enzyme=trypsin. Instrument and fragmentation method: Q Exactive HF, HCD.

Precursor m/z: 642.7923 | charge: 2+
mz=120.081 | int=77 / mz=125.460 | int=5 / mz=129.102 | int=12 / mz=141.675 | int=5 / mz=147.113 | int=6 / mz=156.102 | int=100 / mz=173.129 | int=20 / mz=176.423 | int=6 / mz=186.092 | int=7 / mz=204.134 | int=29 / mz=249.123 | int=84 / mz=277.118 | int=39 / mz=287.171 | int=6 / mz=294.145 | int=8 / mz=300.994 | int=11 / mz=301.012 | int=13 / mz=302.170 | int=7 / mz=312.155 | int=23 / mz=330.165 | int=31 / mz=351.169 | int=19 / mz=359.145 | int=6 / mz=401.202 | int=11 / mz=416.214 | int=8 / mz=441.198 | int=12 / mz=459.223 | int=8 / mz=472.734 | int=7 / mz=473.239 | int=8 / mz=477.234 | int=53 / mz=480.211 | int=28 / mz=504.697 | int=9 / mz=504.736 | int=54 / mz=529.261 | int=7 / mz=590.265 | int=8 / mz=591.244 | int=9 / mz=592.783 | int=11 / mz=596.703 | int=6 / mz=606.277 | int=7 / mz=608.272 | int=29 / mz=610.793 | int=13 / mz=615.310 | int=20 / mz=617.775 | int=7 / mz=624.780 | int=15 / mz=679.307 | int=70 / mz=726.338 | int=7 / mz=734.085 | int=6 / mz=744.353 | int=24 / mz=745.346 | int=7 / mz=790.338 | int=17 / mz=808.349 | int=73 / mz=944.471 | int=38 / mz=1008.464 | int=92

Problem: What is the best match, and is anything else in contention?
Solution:
1. FEK[Lactyl]EAQEM[Oxidation]GK - fairly confident

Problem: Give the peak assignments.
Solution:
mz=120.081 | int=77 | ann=imm F / mz=125.460 | int=5 | ann=? / mz=129.102 | int=12 | ann=y1-H2O / mz=141.675 | int=5 | ann=? / mz=147.113 | int=6 | ann=y1 / mz=156.102 | int=100 | ann=? / mz=173.129 | int=20 | ann=? / mz=176.423 | int=6 | ann=? / mz=186.092 | int=7 | ann=? / mz=204.134 | int=29 | ann=y2 / mz=249.123 | int=84 | ann=a2 / mz=277.118 | int=39 | ann=b2 / mz=287.171 | int=6 | ann=y3-CH4SO / mz=294.145 | int=8 | ann=? / mz=300.994 | int=11 | ann=? / mz=301.012 | int=13 | ann=? / mz=302.170 | int=7 | ann=internal EK[Lactyl]-CO / mz=312.155 | int=23 | ann=internal EK[Lactyl]-H2O / mz=330.165 | int=31 | ann=internal EK[Lactyl] / mz=351.169 | int=19 | ann=y3 / mz=359.145 | int=6 | ann=? / mz=401.202 | int=11 | ann=internal K[Lactyl]EA / mz=416.214 | int=8 | ann=y4-CH4SO / mz=441.198 | int=12 | ann=? / mz=459.223 | int=8 | ann=b3-H2O / mz=472.734 | int=7 | ann=y8-CH4SO++ / mz=473.239 | int=8 | ann=y8-CH4SO++ isotope / mz=477.234 | int=53 | ann=b3 / mz=480.211 | int=28 | ann=y4 / mz=504.697 | int=9 | ann=? / mz=504.736 | int=54 | ann=y8++ / mz=529.261 | int=7 | ann=internal K[Lactyl]EAQ / mz=590.265 | int=8 | ann=y5-H2O / mz=591.244 | int=9 | ann=y5-NH3 / mz=592.783 | int=11 | ann=? / mz=596.703 | int=6 | ann=? / mz=606.277 | int=7 | ann=b4 / mz=608.272 | int=29 | ann=y5 / mz=610.793 | int=13 | ann=precursor-CH4SO++ / mz=615.310 | int=20 | ann=y6-CH4SO / mz=617.775 | int=7 | ann=? / mz=624.780 | int=15 | ann=? / mz=679.307 | int=70 | ann=y6 / mz=726.338 | int=7 | ann=? / mz=734.085 | int=6 | ann=? / mz=744.353 | int=24 | ann=y7-CH4SO / mz=745.346 | int=7 | ann=? / mz=790.338 | int=17 | ann=y7-H2O / mz=808.349 | int=73 | ann=y7 / mz=944.471 | int=38 | ann=y8-CH4SO / mz=1008.464 | int=92 | ann=y8

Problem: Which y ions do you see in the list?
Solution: y1, y2, y3, y4, y5, y6, y7 and y8.

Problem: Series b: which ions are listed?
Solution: b2, b3 and b4.

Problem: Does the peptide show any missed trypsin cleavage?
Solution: Zero missed sites.

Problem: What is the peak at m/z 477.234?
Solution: The ion b3 gives the peak at m/z 477.234; it corresponds to the first 3 residues (FEK), charge 1+.